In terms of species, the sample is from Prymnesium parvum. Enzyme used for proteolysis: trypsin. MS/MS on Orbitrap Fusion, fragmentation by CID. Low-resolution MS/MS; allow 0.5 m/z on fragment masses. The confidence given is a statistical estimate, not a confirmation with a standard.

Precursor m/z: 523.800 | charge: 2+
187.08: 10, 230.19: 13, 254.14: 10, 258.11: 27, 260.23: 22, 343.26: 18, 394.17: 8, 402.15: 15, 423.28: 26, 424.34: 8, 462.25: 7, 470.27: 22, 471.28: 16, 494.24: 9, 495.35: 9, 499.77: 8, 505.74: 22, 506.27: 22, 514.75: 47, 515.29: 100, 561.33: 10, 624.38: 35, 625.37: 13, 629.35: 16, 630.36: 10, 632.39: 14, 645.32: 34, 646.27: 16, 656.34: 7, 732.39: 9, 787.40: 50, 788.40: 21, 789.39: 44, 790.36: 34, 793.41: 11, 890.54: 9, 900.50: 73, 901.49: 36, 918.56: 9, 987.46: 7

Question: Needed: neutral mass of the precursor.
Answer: 1045.585 Da, the result of (m/z minus 1.00728) times 2.

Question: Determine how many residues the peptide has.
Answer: Residue count: 8.

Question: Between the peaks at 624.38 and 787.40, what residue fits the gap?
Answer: Difference 163.02, in line with tyrosine (Y) (residue mass 163.06).

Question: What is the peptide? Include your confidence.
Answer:
  RPLQEYLK: 0.99

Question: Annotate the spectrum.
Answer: b2 (254.14); y2 (260.23); y3 (423.28); y3 isotope (424.34); b4 (495.35); precursor-H2O++ (515.29); b5 (624.38); b5 isotope (625.37); b6 (787.40); b6 isotope (788.40); y6 (793.41); y7 (890.54); b7 (900.50); b7 isotope (901.49)

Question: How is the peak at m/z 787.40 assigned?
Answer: m/z 787.40 is due to b6, that is, the first 6 residues (RPLQEY), charge 1+.

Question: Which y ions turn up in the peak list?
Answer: y2, y3, y6 and y7.

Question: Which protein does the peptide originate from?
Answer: Uncharacterized protein (AB1Y20_015539, A0AB34K166), residues 70 to 77.

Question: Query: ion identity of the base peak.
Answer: The ion precursor-H2O++ gives the peak at m/z 515.29; it corresponds to the whole peptide after loss of water.